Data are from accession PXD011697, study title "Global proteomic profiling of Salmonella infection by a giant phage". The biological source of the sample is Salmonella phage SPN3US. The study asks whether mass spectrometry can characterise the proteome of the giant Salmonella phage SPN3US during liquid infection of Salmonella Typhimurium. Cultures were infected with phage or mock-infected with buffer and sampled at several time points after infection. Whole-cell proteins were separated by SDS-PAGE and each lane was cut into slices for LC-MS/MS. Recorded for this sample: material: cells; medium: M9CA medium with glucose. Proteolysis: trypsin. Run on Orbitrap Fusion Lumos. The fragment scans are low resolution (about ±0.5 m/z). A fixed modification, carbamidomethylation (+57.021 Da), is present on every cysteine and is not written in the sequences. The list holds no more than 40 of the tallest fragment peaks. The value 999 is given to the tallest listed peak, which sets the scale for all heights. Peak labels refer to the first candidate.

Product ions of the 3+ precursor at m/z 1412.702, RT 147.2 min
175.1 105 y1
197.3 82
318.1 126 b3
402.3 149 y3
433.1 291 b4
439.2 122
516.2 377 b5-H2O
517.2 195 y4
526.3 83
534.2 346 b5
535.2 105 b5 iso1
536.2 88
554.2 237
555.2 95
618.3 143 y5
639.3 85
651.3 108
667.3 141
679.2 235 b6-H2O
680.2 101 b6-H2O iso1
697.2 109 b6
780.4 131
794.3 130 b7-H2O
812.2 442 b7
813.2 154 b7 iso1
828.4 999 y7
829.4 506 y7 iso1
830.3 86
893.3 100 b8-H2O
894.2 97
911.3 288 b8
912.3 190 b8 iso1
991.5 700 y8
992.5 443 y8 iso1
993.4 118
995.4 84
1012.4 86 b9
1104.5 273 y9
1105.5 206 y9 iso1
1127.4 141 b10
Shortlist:
- [+26.0157]-M[+15.9949]GSDTYDVTDPVIPILDDILTEAADTTNIIYPLTDVQR	possible